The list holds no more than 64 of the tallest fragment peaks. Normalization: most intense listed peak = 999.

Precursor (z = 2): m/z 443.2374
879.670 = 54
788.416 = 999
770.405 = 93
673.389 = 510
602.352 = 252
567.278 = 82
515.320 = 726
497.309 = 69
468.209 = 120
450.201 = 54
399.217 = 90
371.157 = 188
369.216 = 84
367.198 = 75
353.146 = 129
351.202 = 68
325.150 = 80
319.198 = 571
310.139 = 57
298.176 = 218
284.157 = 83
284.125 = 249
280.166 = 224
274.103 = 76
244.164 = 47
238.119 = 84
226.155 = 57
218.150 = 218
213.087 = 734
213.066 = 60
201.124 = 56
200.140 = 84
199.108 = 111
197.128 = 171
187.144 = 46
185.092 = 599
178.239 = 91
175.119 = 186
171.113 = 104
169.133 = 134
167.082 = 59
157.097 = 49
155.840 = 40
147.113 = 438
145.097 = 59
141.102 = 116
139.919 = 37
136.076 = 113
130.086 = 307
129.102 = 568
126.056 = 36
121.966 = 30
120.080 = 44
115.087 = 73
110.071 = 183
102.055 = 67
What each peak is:
y8: 788.416
b2: 213.087
y5: 515.320
a2: 185.092
y3: 319.198
y1-H2O: 129.102
y7: 673.389
y1: 147.113
y1-NH3: 130.086
y6: 602.352
b3: 284.125
int(PVT-H2O): 280.166
y2: 218.150
int(PVT): 298.176
b4: 371.157
int(PV): 197.128
int(PV-CO): 169.133
b4-H2O: 353.146
b5: 468.209
y8-H2O: 770.405
int(PVTA): 369.216
y2-H2O: 200.140
b6: 567.278
int(DAS): 274.103
y5-H2O: 497.309
y2-NH3: 201.124
b5-H2O: 450.201
Best match: PDASPVTAK
Chance of being right: 0.99
Mods: none; Molecular formula: C38H64N10O14; Matched intensity: 78%; Bonds covered: 8 of 8; Source protein: PH and SEC7 domain-containing protein 3 (Psd3, Q2PFD7); Location: 1006-1014; Precursor neutral mass: 884.460 Da

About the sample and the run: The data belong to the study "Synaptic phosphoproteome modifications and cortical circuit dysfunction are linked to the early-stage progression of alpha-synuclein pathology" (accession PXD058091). The sample analysed here came from Mus musculus. Protease: trypsin. Acquired on Orbitrap Fusion Lumos with HCD.